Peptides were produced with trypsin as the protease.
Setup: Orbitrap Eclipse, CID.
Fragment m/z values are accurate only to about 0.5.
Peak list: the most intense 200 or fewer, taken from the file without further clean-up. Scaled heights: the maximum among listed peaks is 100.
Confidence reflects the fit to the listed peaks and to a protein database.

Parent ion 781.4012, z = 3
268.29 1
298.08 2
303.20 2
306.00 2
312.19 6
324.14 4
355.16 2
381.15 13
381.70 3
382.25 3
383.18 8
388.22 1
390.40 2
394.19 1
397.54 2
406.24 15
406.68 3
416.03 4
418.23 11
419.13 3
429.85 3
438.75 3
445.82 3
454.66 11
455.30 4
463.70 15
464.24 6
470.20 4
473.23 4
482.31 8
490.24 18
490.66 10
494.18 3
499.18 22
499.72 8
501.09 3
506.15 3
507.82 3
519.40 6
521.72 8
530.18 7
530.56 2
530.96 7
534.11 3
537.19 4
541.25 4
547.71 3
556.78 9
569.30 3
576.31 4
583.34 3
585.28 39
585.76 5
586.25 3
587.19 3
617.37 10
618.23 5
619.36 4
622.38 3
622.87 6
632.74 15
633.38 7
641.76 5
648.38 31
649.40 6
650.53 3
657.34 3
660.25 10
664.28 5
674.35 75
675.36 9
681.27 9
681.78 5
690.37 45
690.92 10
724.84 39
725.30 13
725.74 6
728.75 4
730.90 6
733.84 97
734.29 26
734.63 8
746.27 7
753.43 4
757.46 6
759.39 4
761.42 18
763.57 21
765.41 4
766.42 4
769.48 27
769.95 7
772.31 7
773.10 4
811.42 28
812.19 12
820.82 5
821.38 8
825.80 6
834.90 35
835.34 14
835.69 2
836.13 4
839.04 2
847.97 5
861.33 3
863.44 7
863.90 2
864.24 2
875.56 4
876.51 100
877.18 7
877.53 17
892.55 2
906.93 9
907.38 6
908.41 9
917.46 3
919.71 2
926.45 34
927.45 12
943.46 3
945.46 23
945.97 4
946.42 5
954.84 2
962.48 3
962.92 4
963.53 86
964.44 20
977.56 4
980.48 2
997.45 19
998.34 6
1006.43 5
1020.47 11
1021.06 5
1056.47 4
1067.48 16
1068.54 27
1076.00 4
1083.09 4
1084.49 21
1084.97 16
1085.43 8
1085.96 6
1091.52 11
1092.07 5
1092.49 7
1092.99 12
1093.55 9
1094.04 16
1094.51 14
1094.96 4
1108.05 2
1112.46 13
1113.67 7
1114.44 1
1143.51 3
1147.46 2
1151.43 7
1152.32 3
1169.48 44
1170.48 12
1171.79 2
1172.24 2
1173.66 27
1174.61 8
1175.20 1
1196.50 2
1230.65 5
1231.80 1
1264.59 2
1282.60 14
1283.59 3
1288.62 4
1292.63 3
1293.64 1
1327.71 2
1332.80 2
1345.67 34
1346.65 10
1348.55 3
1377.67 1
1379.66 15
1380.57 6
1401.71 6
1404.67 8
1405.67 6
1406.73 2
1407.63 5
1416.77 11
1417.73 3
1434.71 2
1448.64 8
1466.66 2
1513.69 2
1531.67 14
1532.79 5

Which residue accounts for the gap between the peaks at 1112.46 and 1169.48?
Taking the difference yields 57.02, in agreement with glycine (G), residue mass 57.02.

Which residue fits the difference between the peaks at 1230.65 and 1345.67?
The interval measures 115.02 and matches aspartate (D), residue mass 115.03.

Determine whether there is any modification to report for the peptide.
Yes. To be listed: a TMTpro tag on the N-terminus.

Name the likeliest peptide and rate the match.
(+304.21)-LTELDSPIGDADHGSNLQR [99%]

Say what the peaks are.
303.20 y2+; 617.37 y5+; 674.35 y6+; 811.42 y7+; 406.24 y7++; 926.45 y8+; 463.70 y8++; 997.45 y9+; 499.18 y9++; 1112.46 y10+; 556.78 y10++; 1169.48 y11+; 585.28 y11++; 1282.60 y12+; 641.76 y12++; 1379.66 y13+; 690.37 y13++; 1466.66 y14+; 733.84 y14++; 962.92 y18++; 418.23 b1+; 519.40 b2+; 648.38 b3+; 761.42 b4+; 876.51 b5+; 963.53 b6+; 1173.66 b8+; 1230.65 b9+; 1345.67 b10+; 1416.77 b11+; 1531.67 b12+; 834.90 b13++; 863.44 b14++; 906.93 b15++; 1020.47 b17++; 1084.49 b18++; 908.41 y8-H2O+; 1094.51 y10-H2O+; 724.84 y14-H2O++; 945.46 b6-H2O+; 419.13 b1+ isotope; 618.23 y5+ isotope; 649.40 b3+ isotope; 675.36 y6+ isotope; 927.45 y8+ isotope; 964.44 b6+ isotope; 998.34 y9+ isotope; 1170.48 y11+ isotope; 1174.61 b8+ isotope; 1231.80 b9+ isotope; 1283.59 y12+ isotope; 1346.65 b10+ isotope; 1380.57 y13+ isotope; 1417.73 b11+ isotope; 1532.79 b12+ isotope